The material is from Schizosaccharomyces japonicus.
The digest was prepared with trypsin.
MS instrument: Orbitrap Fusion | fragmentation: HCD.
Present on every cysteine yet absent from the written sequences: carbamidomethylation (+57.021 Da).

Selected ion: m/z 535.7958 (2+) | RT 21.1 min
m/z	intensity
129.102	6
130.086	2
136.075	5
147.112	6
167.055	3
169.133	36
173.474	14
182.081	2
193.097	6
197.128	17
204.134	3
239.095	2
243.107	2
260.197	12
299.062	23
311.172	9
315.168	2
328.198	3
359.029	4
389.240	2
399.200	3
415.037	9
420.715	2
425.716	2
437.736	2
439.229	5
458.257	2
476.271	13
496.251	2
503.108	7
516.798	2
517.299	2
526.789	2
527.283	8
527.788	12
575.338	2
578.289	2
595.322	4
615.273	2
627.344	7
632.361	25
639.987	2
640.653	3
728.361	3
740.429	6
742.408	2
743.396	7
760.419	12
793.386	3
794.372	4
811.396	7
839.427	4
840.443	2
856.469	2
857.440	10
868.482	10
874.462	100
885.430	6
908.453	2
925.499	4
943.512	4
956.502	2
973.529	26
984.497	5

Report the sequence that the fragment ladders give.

Precursor at m/z 535.7958 and 2+, hence neutral mass 1069.577 Da.

y ladder from the C-terminus, baseline water + proton = 19.018:
y1 147.112: +128.094 = K
y2 260.197: +113.085 = L/I
y3 389.240: +129.043 = E
y4 476.271: +87.031 = S
y5 575.338: +99.067 = V
y6 632.361: +57.023 = G
y7 760.419: +128.058 = Q
y8 874.462: +114.043 = N
y9 973.529: +99.067 = V
Going from the last y ion to the whole peptide (MH+): 97.06 = P

From the N-terminus, the b series, with one proton (1.007) as its origin:
b2 197.128: +196.121 = perhaps P + V (order unknown)
b3 311.172: +114.044 = N
b4 439.229: +128.057 = Q
b5 496.251: +57.022 = G
b6 595.322: +99.071 = V
b8 811.396: +216.074 = perhaps D + T, or E + S (order unknown)
What remains between the final b ion and the whole peptide (MH+, less water)? 241.18 = perhaps K + L/I (order unknown)

The match is the peptide PVNQGVSELK. Its calculated mass is 1069.577 Da. Note that the steps do not separate L from I.

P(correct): 0.99
Fragment annotation:
874.462,y8
169.133,a2
973.529,y9
632.361,y6
197.128,b2
476.271,y4
260.197,y2
760.419,y7
857.440,y8-NH3
311.172,b3
527.283,prec-NH3^2
743.396,y7-NH3
811.396,b8
129.102,y1-H2O
147.112,y1
439.229,b4
595.322,b6
794.372,b8-NH3
793.386,b8-H2O
399.200,VNQG internal
496.251,b5
956.502,y9-NH3
578.289,b6-NH3
575.338,y5
243.107,NQ internal
526.789,prec-H2O^2
742.408,y7-H2O
389.240,y3
437.736,y8^2
130.086,y1-NH3
458.257,y4-H2O